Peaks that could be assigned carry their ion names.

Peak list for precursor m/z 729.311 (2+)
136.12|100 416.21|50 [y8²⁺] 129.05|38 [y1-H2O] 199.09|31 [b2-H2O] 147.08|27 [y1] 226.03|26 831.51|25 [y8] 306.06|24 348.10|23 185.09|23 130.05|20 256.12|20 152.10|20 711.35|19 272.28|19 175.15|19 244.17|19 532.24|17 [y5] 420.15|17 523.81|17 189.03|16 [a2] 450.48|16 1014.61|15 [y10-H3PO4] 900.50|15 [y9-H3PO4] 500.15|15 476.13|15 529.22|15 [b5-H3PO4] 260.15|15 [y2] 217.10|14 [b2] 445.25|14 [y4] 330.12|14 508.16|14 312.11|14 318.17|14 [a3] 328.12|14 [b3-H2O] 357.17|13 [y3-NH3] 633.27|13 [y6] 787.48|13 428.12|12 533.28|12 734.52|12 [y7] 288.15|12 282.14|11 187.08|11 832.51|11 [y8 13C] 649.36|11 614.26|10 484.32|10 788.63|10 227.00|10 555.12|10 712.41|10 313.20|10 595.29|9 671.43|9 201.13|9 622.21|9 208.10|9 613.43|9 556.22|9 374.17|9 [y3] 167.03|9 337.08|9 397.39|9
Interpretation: DTENS[Phospho]PTTSANLK
Reliability: near certain
PTMs: phosphorylation on S5
Theoretical neutral mass: 1456.6083 Da
From protein: Breast carcinoma-amplified sequence 1 homolog (Bcas1, Q80YN3)
Protein positions: 356-368
Neutral mass: 1456.607 Da

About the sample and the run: In terms of species, the sample is from Mus musculus. Which instrument? Orbitrap Fusion Lumos. Fragment tolerance: 0.5 m/z.